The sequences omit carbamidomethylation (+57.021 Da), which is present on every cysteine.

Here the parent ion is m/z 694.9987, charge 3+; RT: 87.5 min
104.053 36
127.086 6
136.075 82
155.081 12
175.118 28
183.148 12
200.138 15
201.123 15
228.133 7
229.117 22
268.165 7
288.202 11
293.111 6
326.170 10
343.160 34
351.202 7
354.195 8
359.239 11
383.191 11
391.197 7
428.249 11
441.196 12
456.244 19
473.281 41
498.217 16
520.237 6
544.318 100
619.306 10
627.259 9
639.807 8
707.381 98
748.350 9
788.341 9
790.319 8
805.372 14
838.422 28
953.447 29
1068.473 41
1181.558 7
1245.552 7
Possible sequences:
* VENLYEGPLDDMYANAIR	secure, 99%
Share of listed intensity explained: 94%; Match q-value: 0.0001; Species: Marchantia polymorpha; Order taken from the database: V1-E2
Peaks accounted for:
- y1, 175.118
- y2, 288.202
- y3, 359.239
- y4, 473.281
- y5, 544.318
- y6, 707.381
- y6(2+), 354.195
- y7, 838.422
- y8, 953.447
- y9, 1068.473
- y10, 1181.558
- y11(2+), 639.807
- b2, 229.117
- b3, 343.160
- b4, 456.244
- b5, 619.306
- b6, 748.350
- b7, 805.372
- b11, 1245.552
- b7-17, 788.341
- a2, 201.123
- a4, 428.249
- int(GP-28), 127.086
- int(GP), 155.081
- int(NL-28), 200.138
- int(NL), 228.133
- int(GPL), 268.165
- int(YE), 293.111
- int(PLD), 326.170
- int(GPLD), 383.191
- int(NLY), 391.197
- int(PLDD), 441.196
- int(ENLY), 520.237
- imm. M, 104.053
- imm. Y, 136.075

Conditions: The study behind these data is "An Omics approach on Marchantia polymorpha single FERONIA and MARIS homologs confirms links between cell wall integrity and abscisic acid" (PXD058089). Sample organism: Marchantia polymorpha. The sample: run type: fraction series; material: thallus with rhizoids; pooled conditions: Tak-1, Tak-2, Mpfer-1, Mpmri-1; extract: strong cation exchange fractionation; fraction: SCX fraction 6. Digestion enzyme: trypsin. For these measurements the instrument was Q Exactive Plus and fragmentation was done by HCD.